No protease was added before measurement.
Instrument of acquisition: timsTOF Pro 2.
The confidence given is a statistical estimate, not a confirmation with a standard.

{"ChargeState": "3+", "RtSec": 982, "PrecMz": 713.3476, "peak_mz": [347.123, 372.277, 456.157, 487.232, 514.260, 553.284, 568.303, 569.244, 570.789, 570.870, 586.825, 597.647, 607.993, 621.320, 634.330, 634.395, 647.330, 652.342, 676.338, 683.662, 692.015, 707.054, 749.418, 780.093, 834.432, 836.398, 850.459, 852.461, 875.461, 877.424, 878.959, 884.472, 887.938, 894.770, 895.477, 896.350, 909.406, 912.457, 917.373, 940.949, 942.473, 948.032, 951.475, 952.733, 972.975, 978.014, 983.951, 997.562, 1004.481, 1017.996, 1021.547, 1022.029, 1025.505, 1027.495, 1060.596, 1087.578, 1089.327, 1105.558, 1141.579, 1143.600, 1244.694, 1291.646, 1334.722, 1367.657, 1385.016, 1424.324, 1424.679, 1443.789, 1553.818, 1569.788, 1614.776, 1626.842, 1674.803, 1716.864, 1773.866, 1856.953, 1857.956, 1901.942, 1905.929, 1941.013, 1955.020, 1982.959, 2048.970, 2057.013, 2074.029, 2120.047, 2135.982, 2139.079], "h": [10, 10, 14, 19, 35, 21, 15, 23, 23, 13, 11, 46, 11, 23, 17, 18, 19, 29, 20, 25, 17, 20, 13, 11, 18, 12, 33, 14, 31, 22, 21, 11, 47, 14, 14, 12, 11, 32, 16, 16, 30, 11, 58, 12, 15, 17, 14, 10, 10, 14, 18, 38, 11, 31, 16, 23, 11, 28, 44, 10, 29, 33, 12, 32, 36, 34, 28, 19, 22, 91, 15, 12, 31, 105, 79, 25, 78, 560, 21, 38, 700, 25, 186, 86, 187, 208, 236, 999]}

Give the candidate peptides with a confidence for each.
KKDDQSPLDIKVSDFGQM(ox)A - 0.99

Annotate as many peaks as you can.
ion	m/z
b(17)	1901.942
b(18)	2048.970
b(15)	1716.864
b(14)	1569.788
b(16)	1773.866
b(17)^2	951.475
b(9)^2	514.260
b(8)	912.457
b(9)	1027.495
b(17)-H2O^2	942.473
y(5)	569.244
b(10)^2	570.789
b(4)	487.232
precursor-CH4SO^3	692.015
a(8)	884.472

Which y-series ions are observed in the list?
y5.